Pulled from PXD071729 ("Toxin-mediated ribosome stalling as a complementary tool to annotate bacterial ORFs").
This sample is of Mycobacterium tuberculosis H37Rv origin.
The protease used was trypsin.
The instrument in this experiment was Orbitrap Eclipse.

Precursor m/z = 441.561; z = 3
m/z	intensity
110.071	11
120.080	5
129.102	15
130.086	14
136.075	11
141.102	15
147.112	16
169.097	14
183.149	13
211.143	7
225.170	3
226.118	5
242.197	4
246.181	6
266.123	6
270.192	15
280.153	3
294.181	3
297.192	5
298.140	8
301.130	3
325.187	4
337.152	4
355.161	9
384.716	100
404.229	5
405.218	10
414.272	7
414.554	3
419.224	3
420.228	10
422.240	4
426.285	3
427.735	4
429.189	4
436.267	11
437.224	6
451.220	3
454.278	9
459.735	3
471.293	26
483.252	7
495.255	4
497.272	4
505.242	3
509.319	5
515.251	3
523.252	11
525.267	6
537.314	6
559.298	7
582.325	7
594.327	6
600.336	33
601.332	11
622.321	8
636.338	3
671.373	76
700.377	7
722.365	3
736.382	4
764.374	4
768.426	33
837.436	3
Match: RLPSM[+15.9949]YHQFK
How sure: confident
Monoisotopic mass: 1321.6601 Da | Backbone bonds with an ion: 7 of 9 | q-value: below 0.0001 | Protein's organism: Mycobacterium tuberculosis
Annotated peaks: 110.071 (H immonium), 120.080 (F immonium), 129.102 (y(1)-H2O+), 130.086 (y(1)-NH3+), 136.075 (Y immonium), 147.112 (y(1)+), 242.197 (a(2)+), 270.192 (b(2)+), 280.153 (y(4)++), 294.181 (y(2)+), 404.229 (y(3)-H2O+), 420.228 (prec-CH4SO+++), 422.240 (y(3)+), 426.285 (a(4)+), 429.189 (int. YHQ), 436.267 (b(4)-H2O+), 451.220 (b(7)++), 454.278 (b(4)+), 515.251 (b(8)++), 537.314 (b(5)-CH4SO+), 559.298 (y(4)+), 700.377 (b(6)-CH4SO+), 722.365 (y(5)+), 736.382 (a(6)+), 764.374 (b(6)+), 837.436 (b(7)-CH4SO+)
Probably mixed in: LPAEGPAVK, 2+, precursor 441.26. Ions: 211.143 (b(2)+), 246.181 (y(2)+), 414.272 (y(4)+), 471.293 (y(5)+), 600.336 (y(6)+), 636.338 (b(7)+), 671.373 (y(7)+), 768.426 (y(8)+)